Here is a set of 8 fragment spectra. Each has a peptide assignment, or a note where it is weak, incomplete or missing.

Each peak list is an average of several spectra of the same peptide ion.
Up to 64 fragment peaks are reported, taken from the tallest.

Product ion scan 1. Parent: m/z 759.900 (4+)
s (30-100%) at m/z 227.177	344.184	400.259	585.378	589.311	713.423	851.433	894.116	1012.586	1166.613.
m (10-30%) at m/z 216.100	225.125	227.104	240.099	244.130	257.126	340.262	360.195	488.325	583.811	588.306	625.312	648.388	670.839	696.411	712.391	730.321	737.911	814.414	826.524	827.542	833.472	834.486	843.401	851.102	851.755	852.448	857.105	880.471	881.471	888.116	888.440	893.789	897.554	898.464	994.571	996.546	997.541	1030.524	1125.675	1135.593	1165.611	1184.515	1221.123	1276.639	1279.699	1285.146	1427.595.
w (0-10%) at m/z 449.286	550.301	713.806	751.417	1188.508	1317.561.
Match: LLIQQGDADMARDLGADQIDALQGKPGVK [90%]
Monoisotopic mass: 3035.5710 Da
Peak annotations: 400.259: y4; 585.378: y6; 713.423: y7; 826.524: y8; 897.554: y9; 449.286: y9++; 1012.586: y10; 1125.675: y11; 1221.123: y24++; 814.414: y24+++; 1285.146: y25++; 857.105: y25+++; 227.177: b2; 340.262: b3; 696.411: y7-NH3; 994.571: y10-H2O; 1276.639: y25-NH3++; 751.417: b7-NH3

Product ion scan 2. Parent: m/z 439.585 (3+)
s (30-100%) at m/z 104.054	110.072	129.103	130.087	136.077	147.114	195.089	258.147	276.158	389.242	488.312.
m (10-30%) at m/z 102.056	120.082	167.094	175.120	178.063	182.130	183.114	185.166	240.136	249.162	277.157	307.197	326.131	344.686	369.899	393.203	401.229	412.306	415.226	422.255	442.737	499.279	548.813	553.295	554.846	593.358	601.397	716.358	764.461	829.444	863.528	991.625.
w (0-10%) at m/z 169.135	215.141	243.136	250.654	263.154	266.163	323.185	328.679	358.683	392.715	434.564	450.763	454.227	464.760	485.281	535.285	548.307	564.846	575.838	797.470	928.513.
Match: MGHKVYLVIEK [99%]
Monoisotopic mass: 1315.7322 Da
Protein match: Biosynthetic arginine decarboxylase (speA, P21170)
Position in protein: 189-199
Organism: Escherichia coli
Peak annotations: 147.114: y1; 276.158: y2; 389.242: y3; 488.312: y4; 601.397: y5; 764.461: y6; 863.528: y7; 991.625: y8; 564.846: y9++; 593.358: y10++; 326.131: b3; 454.227: b4; 553.295: b5; 716.358: b6; 358.683: b6++; 829.444: b7; 415.226: b7++; 928.513: b8; 464.760: b8++; 129.103: y1-H2O; 130.087: y1-NH3; 258.147: y2-H2O; 535.285: b5-H2O; 167.094: int GH-CO; 195.089: int GH; 215.141: int IE-CO; 243.136: int IE; 249.162: int YL-CO; 266.163: int HK; 277.157: int YL; 323.185: int GHK; 422.255: int GHKV; 102.056: Imm-E; 104.054: Imm-M; 110.072: Imm-H; 136.077: Imm-Y

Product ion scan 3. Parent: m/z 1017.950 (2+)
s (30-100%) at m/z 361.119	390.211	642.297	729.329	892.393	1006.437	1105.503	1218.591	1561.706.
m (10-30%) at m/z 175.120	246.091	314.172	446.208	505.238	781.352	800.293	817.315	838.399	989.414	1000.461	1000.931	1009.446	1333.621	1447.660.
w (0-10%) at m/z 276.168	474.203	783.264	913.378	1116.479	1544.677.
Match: MNDLNNDLVNYSHDNTR [99%]
Monoisotopic mass: 2033.8861 Da
Peak annotations: 175.120: y1; 276.168: y2; 390.211: y3; 505.238: y4; 642.297: y5; 729.329: y6; 892.393: y7; 1006.437: y8; 1105.503: y9; 1218.591: y10; 1333.621: y11; 1447.660: y12; 1561.706: y13; 781.352: y13++; 246.091: b2; 361.119: b3; 474.203: b4; 817.315: b7; 989.414: y8-NH3; 1544.677: y13-NH3; 800.293: b7-NH3; 913.378: b8-NH3; 446.208: a4; 1009.446: p-NH3++

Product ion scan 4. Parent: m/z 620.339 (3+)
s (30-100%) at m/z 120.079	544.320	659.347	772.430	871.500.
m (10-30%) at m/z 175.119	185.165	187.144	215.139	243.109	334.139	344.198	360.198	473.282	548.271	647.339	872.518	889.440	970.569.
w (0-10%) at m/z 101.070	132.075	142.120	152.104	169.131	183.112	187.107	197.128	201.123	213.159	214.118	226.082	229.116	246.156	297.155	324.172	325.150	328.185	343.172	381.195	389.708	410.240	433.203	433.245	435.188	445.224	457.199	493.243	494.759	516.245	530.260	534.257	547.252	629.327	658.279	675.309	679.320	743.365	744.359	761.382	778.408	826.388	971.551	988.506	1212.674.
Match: LTFADVNQVVLDALNAR [99%]
Monoisotopic mass: 1857.9949 Da
Protein match: Mannitol-1-phosphate 5-dehydrogenase (mtlD, P09424)
Position in protein: 27-43
Organism: Escherichia coli
Peak annotations: 175.119: y1; 246.156: y2; 360.198: y3; 473.282: y4; 544.320: y5; 659.347: y6; 772.430: y7; 871.500: y8; 970.569: y9; 1212.674: y11; 215.139: b2; 433.245: b4; 548.271: b5; 647.339: b6; 761.382: b7; 889.440: b8; 988.506: b9; 343.172: y3-NH3; 197.128: b2-H2O; 344.198: b3-H2O; 530.260: b5-H2O; 629.327: b6-H2O; 743.365: b7-H2O; 744.359: b7-NH3; 187.144: a2; 185.165: int VL-CO; 201.123: int LD-CO; 213.159: int VL; 214.118: int VN; 229.116: int LD; 243.109: int NQ; 328.185: int VLD; 334.139: int FAD; 433.203: int FADV; 435.188: int TFAD; 457.199: int DVNQ; 101.070: Imm-Q; 120.079: Imm-F; 872.518: y8 iso1

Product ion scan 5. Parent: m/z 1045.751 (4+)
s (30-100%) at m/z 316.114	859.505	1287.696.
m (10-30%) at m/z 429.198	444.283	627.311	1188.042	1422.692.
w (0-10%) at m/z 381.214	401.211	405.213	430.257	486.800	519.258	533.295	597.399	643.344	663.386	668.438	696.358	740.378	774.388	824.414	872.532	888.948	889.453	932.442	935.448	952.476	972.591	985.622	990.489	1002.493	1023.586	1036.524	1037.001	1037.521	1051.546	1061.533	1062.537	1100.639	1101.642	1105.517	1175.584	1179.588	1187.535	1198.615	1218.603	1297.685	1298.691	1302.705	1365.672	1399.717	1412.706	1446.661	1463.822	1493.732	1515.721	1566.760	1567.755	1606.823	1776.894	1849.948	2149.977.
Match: LRGVPAM(+15.99)FVN(+0.98)GKYQLN(+0.98)PQGMDTSNMDVFVQQYADTVK [45%]; or LRGVPAM(+15.99)FVN(+0.98)GKYQLNPQGMDTSN(+0.98)MDVFVQQYADTVK [40%]; or something unlisted [15%]
The fragments leave the site open.
Protein match: Thiol:disulfide interchange protein DsbA (dsbA, P0AEG4)
Position in protein: 166-202
Organism: Escherichia coli
Peak annotations, assuming the first: 533.295: y5; 696.358: y6; 824.414: y7; 952.476: y8; 1051.546: y9; 1198.615: y10; 1297.685: y11; 1412.706: y12; 1187.535: y21++; 1287.696: b12; 1218.603: b22++; 935.448: y8-NH3; 1036.524: b19-NH3++; 1188.042: y21++ iso1; 1298.691: y11 iso1

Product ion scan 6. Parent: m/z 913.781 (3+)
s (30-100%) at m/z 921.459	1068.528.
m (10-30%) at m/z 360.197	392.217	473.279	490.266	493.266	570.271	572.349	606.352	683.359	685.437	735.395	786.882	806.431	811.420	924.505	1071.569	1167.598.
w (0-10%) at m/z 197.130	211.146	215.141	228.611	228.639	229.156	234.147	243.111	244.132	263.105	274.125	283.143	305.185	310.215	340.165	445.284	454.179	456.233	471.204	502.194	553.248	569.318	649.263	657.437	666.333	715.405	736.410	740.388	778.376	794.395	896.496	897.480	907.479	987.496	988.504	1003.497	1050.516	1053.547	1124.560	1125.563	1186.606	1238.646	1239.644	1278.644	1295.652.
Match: MGPGQVLQLFDGSNQVFDAEITSASK [99%]
Monoisotopic mass: 2738.3221 Da
Peak annotations: 234.147: y2; 305.185: y3; 392.217: y4; 493.266: y5; 606.352: y6; 735.395: y7; 806.431: y8; 921.459: y9; 1068.528: y10; 1167.598: y11; 1295.652: y12; 471.204: b5; 570.271: b6; 683.359: b7; 811.420: b8; 924.505: b9; 1071.569: b10; 1186.606: b11; 1050.516: y10-H2O; 454.179: b5-NH3; 553.248: b6-NH3; 666.333: b7-NH3; 794.395: b8-NH3; 907.479: b9-NH3; 197.130: int IT-H2O; 215.141: int IT; 243.111: int NQ; 263.105: int FD; 283.143: int PGQ; 340.165: int GPGQ; 736.410: y7 iso1

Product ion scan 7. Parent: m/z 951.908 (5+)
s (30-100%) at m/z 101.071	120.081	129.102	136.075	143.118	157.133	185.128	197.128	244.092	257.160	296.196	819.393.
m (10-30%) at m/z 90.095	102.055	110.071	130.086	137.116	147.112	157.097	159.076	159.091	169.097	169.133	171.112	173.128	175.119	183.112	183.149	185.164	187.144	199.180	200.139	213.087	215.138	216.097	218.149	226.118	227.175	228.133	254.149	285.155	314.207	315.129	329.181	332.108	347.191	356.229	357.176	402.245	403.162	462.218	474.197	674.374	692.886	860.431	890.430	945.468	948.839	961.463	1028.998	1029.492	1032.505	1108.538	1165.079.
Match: LTVLDSLSKIADQLIVGGGIANTFIAAQGHDVGKSLYEADLVDEAK [60%]; or something unlisted [40%]
Peak annotations: 147.112: y1; 218.149: y2; 347.191: y3; 462.218: y4; 674.374: y6; 860.431: y8; 1108.538: y21++; 1165.079: y22++; 215.138: b2; 314.207: b3; 692.886: b13++; 129.102: y1-H2O; 130.086: y1-NH3; 200.139: y2-H2O; 329.181: y3-H2O; 1028.998: y19-NH3++; 197.128: b2-H2O; 296.196: b3-H2O; 187.144: a2; 228.133: int GGI; 285.155: int GGGI; 315.129: int ADQ; 357.176: int DQL; 101.071: Imm-Q; 102.055: Imm-E; 110.071: Imm-H; 120.081: Imm-F; 136.075: Imm-Y; 1029.492: y19-NH3++ iso1

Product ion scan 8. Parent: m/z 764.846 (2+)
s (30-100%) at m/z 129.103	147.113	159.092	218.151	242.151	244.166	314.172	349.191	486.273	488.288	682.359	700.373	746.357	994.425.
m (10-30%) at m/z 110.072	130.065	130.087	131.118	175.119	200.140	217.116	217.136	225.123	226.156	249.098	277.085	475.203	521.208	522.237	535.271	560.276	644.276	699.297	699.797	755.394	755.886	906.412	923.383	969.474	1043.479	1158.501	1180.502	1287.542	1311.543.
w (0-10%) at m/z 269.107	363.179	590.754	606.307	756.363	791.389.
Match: LQEDHDNAAWMAK [99%]
Monoisotopic mass: 1527.6776 Da
Peak annotations: 147.113: y1; 218.151: y2; 349.191: y3; 535.271: y4; 606.307: y5; 791.389: y7; 906.412: y8; 1043.479: y9; 522.237: y9++; 1158.501: y10; 1287.542: y11; 644.276: y11++; 242.151: b2; 923.383: b8; 994.425: b9; 1180.502: b10; 590.754: b10++; 1311.543: b11; 129.103: y1-H2O; 130.087: y1-NH3; 200.140: y2-H2O; 699.297: y12-H2O++; 699.797: y12-NH3++; 225.123: b2-NH3; 110.072: Imm-H; 159.092: Imm-W

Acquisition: The material is from Escherichia coli. Peptides were fragmented with HCD.